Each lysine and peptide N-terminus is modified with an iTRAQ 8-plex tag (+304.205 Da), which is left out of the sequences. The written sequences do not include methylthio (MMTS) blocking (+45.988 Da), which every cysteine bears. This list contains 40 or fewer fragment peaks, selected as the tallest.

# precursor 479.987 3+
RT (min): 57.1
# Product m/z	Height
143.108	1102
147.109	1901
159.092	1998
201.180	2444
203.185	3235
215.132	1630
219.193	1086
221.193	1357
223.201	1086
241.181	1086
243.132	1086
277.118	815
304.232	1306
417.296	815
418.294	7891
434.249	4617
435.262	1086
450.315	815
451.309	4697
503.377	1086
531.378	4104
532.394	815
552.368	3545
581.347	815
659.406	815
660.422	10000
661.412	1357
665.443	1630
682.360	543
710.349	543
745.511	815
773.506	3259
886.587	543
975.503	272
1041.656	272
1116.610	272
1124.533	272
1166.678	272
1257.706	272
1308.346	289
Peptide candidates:
1. LLELLTK (tentative, 50%)
2. ILEIITK (tentative, 50%)
The sequence fits with Ile and with Leu.
Neutral mass: 1436.939 Da
Interpreted peaks (first sequence): b3 = 660.422 | b1 = 418.294 | b2 = 531.378 | y2 = 552.368 | b4 = 773.506 | y3 = 665.443 | internal-LE = 243.132 | a4 = 745.511 | b5 = 886.587

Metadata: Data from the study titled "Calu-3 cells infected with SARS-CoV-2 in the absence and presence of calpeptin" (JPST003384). Derived from Homo sapiens. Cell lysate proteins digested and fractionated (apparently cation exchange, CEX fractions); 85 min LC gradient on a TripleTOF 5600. Proteolysis was carried out with trypsin. Spectra from TripleTOF 5600.